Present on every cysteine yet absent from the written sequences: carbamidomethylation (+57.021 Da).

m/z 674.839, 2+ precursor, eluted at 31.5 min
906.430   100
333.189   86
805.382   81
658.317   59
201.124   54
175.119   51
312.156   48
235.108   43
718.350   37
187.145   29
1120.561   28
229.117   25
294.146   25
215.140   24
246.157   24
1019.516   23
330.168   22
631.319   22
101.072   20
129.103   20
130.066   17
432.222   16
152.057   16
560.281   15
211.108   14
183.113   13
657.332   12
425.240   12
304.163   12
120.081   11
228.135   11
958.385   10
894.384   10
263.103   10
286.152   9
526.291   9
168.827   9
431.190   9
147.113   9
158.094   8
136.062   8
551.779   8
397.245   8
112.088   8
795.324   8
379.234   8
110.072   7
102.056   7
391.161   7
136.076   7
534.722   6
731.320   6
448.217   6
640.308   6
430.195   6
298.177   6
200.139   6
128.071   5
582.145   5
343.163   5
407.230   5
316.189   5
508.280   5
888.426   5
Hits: {"EVTLTSSAQGEAR": "99%"}
Modifications: none
Theoretical neutral mass: 1347.6630 Da
Bonds covered: 8 of 12
Peak assignments: 175.119 is y1; 246.157 is y2; 432.222 is y4; 560.281 is y5; 805.382 is y8; 906.430 is y9; 1019.516 is y10; 1120.561 is y11; 229.117 is b2; 330.168 is b3; 158.094 is y1-NH3; 888.426 is y9-H2O; 551.779 is y11-H2O^2; 211.108 is b2-H2O; 312.156 is b3-H2O; 425.240 is b4-H2O; 526.291 is b5-H2O; 102.056 is a1; 201.124 is a2; 187.145 is internal TL-CO; 215.140 is internal TL; 298.177 is internal TLT-H2O; 316.189 is internal TLT; 101.072 is Q immonium; 112.088 is R-NH3 immonium

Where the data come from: The sample is from Homo sapiens. The sample: time: 3 h; method: label-free. The proteins were cleaved with trypsin. The fragmentation method was HCD.